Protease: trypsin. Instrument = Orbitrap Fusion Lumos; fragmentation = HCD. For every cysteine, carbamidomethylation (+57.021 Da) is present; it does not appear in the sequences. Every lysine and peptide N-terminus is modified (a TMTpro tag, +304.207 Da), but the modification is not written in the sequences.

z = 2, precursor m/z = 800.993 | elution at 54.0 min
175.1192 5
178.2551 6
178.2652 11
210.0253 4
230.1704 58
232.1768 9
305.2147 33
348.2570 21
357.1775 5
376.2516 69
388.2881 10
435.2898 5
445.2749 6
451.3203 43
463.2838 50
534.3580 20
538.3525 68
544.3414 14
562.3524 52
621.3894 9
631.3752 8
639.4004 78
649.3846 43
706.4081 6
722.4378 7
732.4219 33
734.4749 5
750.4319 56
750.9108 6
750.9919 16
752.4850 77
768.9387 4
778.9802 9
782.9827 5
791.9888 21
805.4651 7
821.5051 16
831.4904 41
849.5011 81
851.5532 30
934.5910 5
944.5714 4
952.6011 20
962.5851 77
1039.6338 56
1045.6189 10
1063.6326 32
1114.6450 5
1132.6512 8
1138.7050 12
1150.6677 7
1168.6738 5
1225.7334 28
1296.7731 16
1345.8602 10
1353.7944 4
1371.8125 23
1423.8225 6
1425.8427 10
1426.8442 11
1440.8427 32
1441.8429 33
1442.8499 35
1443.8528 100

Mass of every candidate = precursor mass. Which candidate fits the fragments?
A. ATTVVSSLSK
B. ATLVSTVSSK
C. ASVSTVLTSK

It is C, ASVSTVLTSK. Ion matches (b and y): 6 for A, 6 for B and 18 for C.

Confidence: 99%
Fragment annotation:
451.3203	y(1)
538.3525	y(2)
639.4004	y(3)
752.4850	y(4)
851.5532	y(5)
952.6011	y(6)
1039.6338	y(7)
1138.7050	y(8)
1225.7334	y(9)
376.2516	b(1)
463.2838	b(2)
562.3524	b(3)
649.3846	b(4)
750.4319	b(5)
849.5011	b(6)
962.5851	b(7)
1063.6326	b(8)
1150.6677	b(9)
621.3894	y(3)-H2O
734.4749	y(4)-H2O
934.5910	y(6)-H2O
445.2749	b(2)-H2O
544.3414	b(3)-H2O
631.3752	b(4)-H2O
732.4219	b(5)-H2O
831.4904	b(6)-H2O
944.5714	b(7)-H2O
1045.6189	b(8)-H2O
1132.6512	b(9)-H2O
348.2570	a(1)
435.2898	a(2)
534.3580	a(3)
722.4378	a(5)
821.5051	a(6)
791.9888	precursor-H2O^2
305.2147	tag ion